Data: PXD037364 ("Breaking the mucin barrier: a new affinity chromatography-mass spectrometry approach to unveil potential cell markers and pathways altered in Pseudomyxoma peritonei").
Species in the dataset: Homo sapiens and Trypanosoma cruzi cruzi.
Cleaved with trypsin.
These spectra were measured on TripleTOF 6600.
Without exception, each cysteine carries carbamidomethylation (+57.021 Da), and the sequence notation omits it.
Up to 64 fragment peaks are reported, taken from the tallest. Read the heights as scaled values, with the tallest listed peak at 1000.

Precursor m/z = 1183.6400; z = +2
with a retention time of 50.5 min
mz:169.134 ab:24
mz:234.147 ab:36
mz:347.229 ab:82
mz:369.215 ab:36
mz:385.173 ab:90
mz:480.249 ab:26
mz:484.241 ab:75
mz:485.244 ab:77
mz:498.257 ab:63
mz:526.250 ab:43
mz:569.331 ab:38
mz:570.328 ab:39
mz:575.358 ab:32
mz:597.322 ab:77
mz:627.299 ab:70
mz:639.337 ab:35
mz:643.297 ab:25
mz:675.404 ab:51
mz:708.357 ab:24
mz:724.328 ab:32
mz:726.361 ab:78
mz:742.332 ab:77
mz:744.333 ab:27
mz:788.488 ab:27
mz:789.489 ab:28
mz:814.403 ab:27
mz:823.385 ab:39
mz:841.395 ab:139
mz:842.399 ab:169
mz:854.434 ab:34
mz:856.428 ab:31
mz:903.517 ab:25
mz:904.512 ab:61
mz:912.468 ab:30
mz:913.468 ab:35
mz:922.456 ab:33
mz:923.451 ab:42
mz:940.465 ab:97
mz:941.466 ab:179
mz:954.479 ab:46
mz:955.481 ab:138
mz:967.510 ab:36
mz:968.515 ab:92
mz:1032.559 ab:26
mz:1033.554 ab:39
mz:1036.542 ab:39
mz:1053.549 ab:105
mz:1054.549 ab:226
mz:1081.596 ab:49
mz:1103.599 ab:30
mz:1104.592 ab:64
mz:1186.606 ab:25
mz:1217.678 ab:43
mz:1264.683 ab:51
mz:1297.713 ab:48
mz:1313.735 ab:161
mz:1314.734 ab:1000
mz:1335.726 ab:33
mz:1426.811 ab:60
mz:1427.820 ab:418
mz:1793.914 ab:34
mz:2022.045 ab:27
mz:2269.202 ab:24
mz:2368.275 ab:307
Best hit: VPTADLEDVLPLAEDITNILSK, very strong, 99%
Calculated monoisotopic mass: 2365.2628 Da | Mass error: +1.1 ppm | Matched intensity: 31% | Bonds covered: 14 of 21 | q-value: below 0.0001 | Protein: Vitamin D-binding protein (GC, P02774) | Protein positions: 243-264 | Organism: Homo sapiens | Residues whose order the peaks leave open: V1-A4, P11-L12, T17-I19, S21-K22
Matched peaks:
| m/z | ion |
|---|---|
| 169.134 | a2 |
| 234.147 | y2 |
| 347.229 | y3 |
| 369.215 | b4 |
| 385.173 | int(PTAD) |
| 484.241 | b5 |
| 498.257 | int(PTADL) |
| 526.250 | int(PLAED) |
| 569.331 | a6 |
| 597.322 | b6 |
| 627.299 | int(PTADLE) |
| 639.337 | int(PLAEDI) |
| 675.404 | y6 |
| 708.357 | b7-H2O |
| 726.361 | b7 |
| 788.488 | y7 |
| 789.489 | y7 isotope |
| 823.385 | b8-H2O |
| 841.395 | b8 |
| 903.517 | y8 |
| 912.468 | a9 |
| 922.456 | b9-H2O |
| 940.465 | b9 |
| 1032.559 | y9 |
| 1053.549 | b10 |
| 1103.599 | y10 |
| 1313.735 | y12 |
| 1426.811 | y13 |